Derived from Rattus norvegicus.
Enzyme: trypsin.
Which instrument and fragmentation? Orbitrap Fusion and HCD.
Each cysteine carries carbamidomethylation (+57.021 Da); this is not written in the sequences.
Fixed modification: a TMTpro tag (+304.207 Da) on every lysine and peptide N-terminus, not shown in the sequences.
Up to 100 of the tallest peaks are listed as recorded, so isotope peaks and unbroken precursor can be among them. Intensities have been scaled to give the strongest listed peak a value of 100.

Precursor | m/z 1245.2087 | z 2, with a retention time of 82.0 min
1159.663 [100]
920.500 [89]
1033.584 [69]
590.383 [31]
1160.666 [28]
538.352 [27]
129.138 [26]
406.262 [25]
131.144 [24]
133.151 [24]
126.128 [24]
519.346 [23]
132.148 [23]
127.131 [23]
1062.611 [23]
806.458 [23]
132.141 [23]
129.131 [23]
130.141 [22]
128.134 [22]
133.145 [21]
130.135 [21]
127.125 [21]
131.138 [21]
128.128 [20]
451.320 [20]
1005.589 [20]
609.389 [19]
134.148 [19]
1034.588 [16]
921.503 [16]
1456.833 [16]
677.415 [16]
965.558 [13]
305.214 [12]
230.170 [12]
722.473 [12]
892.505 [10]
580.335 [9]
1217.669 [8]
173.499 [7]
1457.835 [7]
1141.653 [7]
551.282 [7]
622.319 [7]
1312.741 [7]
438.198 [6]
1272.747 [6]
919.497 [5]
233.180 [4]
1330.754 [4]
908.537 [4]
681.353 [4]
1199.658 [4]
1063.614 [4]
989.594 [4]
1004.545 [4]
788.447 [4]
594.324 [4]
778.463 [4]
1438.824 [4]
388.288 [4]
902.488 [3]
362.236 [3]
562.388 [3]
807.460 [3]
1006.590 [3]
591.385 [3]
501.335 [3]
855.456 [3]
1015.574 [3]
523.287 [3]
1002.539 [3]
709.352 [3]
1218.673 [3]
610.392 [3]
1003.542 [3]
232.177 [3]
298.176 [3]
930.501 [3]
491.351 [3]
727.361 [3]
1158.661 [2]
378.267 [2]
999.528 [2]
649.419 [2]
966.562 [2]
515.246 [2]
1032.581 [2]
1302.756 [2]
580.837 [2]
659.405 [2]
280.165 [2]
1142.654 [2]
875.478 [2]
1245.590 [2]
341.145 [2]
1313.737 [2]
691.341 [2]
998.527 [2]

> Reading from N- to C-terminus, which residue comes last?
That is lysine (K).

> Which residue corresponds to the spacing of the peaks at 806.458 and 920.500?
Taking the difference yields 114.042, in agreement with asparagine (N), residue mass 114.043.

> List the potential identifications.
TLASENIPSLPPGGELASK
Assignment confidence: 99%

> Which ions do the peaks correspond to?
[(126.128, "reporter ion"), (127.125, "reporter ion"), (127.131, "reporter ion"), (128.128, "reporter ion"), (128.134, "reporter ion"), (129.131, "reporter ion"), (129.138, "reporter ion"), (130.135, "reporter ion"), (130.141, "reporter ion"), (131.138, "reporter ion"), (131.144, "reporter ion"), (132.141, "reporter ion"), (132.148, "reporter ion"), (133.145, "reporter ion"), (133.151, "reporter ion"), (134.148, "reporter ion"), (280.165, "internal IPS-H2O"), (298.176, "internal IPS"), (305.214, "whole tag"), (341.145, "internal PGGE"), (378.267, "a(1)"), (406.262, "b(1)"), (438.198, "internal PPGGE"), (451.320, "y(1)"), (491.351, "a(2)"), (501.335, "b(2)-H2O"), (519.346, "b(2)"), (538.352, "y(2)"), (551.282, "internal PPGGEL"), (562.388, "a(3)"), (580.335, "y(9)++"), (580.837, "y(9)++ 13C"), (590.383, "b(3)"), (591.385, "b(3) 13C"), (609.389, "y(3)"), (610.392, "y(3) 13C"), (649.419, "a(4)"), (659.405, "b(4)-H2O"), (677.415, "b(4)"), (722.473, "y(4)"), (778.463, "a(5)"), (788.447, "b(5)-H2O"), (806.458, "b(5)"), (807.460, "b(5) 13C"), (892.505, "a(6)"), (902.488, "b(6)-H2O"), (908.537, "y(6)"), (920.500, "b(6)"), (921.503, "b(6) 13C"), (965.558, "y(7)"), (966.562, "y(7) 13C"), (1005.589, "a(7)"), (1006.590, "a(7) 13C"), (1015.574, "b(7)-H2O"), (1033.584, "b(7)"), (1034.588, "b(7) 13C"), (1062.611, "y(8)"), (1063.614, "y(8) 13C"), (1141.653, "y(9)-H2O"), (1142.654, "y(9)-H2O 13C"), (1159.663, "y(9)"), (1160.666, "y(9) 13C"), (1199.658, "b(9)-H2O"), (1217.669, "b(9)"), (1218.673, "b(9) 13C"), (1272.747, "y(10)"), (1302.756, "a(10)"), (1312.741, "b(10)-H2O"), (1313.737, "b(10)-H2O 13C"), (1330.754, "b(10)"), (1438.824, "y(12)-H2O"), (1456.833, "y(12)"), (1457.835, "y(12) 13C")]

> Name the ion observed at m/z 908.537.
It is y(6) at m/z 908.537: the last 6 residues (GELASK), charge 1+.